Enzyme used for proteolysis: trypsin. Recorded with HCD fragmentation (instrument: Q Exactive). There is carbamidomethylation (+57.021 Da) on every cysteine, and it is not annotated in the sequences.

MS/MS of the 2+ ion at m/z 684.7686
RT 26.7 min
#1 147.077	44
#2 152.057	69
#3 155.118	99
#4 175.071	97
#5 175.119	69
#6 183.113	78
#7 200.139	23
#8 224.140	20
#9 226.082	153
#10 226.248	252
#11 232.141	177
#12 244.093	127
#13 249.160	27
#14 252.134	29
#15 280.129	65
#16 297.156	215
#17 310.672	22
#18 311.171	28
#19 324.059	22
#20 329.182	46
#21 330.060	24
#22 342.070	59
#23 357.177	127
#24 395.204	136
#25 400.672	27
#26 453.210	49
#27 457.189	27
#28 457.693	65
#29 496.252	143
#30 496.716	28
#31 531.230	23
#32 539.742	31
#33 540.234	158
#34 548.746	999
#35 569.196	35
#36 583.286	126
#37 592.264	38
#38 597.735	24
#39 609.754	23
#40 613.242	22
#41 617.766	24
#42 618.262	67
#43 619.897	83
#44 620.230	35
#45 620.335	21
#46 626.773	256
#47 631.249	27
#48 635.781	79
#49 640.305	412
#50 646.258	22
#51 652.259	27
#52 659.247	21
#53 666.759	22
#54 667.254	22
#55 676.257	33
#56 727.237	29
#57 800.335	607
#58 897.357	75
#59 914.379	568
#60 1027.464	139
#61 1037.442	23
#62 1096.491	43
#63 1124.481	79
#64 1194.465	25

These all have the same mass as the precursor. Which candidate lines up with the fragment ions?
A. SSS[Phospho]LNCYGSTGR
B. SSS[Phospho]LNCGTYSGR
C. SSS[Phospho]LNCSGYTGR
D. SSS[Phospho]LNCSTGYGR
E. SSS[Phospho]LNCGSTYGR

(E)
Number of matched b and y ions: 13 for A, 14 for B, 14 for C, 14 for D and 16 for E.

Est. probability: 99%
Marked peaks: y10-H3PO4²⁺ 548.746 | y7 800.335 | y8 914.379 | y6 640.305 | y2 232.141 | y4 496.252 | y9 1027.464 | y3 395.204 | b3-H3PO4 244.093 | b4-H3PO4 357.177 | y5 583.286 | b2 175.071 | parent-H3PO4²⁺ 635.781 | y8-NH3 897.357 | y1 175.119 | y8²⁺ 457.693 | b3 342.070 | a2 147.077 | y10-H3PO4 1096.491 | y11-H3PO4²⁺ 592.264 | b5 569.196 | parent-NH3²⁺ 676.257 | b6-H3PO4 631.249 | y7²⁺ 400.672 | y10 1194.465 | y10²⁺ 597.735 | b3-H2O 324.059